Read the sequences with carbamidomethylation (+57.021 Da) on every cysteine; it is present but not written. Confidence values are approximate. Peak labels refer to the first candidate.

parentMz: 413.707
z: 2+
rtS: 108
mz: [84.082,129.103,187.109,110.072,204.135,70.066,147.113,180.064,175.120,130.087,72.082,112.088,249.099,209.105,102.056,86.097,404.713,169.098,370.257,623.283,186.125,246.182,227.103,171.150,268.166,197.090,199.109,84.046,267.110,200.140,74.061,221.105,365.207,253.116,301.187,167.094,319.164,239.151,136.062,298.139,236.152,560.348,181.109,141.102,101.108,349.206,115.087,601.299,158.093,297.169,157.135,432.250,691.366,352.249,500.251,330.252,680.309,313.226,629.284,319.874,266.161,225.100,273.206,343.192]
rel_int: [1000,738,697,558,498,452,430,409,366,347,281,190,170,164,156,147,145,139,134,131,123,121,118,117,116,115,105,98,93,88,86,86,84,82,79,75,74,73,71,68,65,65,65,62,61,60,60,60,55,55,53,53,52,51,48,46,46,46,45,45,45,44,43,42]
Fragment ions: 147.11 is y1; 204.14 is y2; 319.16 is y3; 432.25 is y4; 623.28 is b5; 680.31 is b6; 129.10 is y1-H2O; 130.09 is y1-NH3; 186.13 is y2-H2O; 187.11 is y2-NH3; 249.10 is b2-NH3; 84.05 is Imm-E-H2O; 84.08 is Imm-K-NH3; 86.10 is Imm-L/I; 101.11 is Imm-K; 102.06 is Imm-E; 110.07 is Imm-H
Sequence: QHEIDGK (confidence 95%)
Mods: none
Elemental formula: C34H55N11O13
Bonds covered: 4 of 6
Protein: Sex comb on midleg-like protein 2 (SCML2, Q9UQR0)
Order taken from the database: Q1-E3

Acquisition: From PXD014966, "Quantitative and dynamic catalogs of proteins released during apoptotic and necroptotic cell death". Origin (species): Homo sapiens. Sample details: treatment: vehicle (DMSO); time: 7 h; method: label-free. The digestion used trypsin. MS2 fragmentation method: HCD.